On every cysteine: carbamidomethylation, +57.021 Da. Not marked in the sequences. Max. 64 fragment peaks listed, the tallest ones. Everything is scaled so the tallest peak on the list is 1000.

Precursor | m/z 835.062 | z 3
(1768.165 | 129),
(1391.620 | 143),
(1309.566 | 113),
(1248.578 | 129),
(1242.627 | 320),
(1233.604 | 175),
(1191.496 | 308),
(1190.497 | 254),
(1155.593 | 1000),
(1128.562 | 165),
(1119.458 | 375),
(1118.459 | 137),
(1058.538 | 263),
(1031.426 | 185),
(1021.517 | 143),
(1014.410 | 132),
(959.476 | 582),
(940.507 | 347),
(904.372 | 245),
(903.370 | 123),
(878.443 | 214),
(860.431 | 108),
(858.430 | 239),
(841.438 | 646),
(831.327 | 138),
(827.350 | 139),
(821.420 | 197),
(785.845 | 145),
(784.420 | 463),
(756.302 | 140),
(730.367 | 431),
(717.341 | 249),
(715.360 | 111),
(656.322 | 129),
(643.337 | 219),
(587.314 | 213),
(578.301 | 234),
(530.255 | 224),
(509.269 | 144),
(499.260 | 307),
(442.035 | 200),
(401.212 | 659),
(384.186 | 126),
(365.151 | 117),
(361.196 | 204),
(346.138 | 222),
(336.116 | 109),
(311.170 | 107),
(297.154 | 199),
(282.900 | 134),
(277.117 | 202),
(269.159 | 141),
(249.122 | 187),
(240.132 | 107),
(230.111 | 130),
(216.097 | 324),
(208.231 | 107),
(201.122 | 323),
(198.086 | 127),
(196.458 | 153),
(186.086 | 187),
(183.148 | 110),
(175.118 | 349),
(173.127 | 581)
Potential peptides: {"AGSVSCEASLNGQSPVTQSLEPER": "90%"}
Mods: only the fixed ones; Formula: C101H167N31O41S; Calculated monoisotopic mass: 2502.1656 Da; Explained intensity: 36%; Measured neutral mass: 2502.164 Da; Order not fixed by the main ion series: A1-S3, V4-Q13, P22-E23
Fragment ions: y1 (175.118); b3-H2O (198.086); b3 (216.097); b4-H2O (297.154); b5-H2O (384.186); y3 (401.212); y4 (530.255); y10++ (578.301); y5 (643.337); y6 (730.367); b9-H2O (831.327); y7 (858.430); y8 (959.476); y9 (1058.538); y10 (1155.593); y11 (1242.627)

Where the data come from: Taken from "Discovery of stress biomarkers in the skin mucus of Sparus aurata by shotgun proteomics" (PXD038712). The sample originates from Sparus aurata. Experimental condition: material: skin mucus; treatment: hypoxia. The protease here was trypsin. Instrument for these spectra: Q Exactive.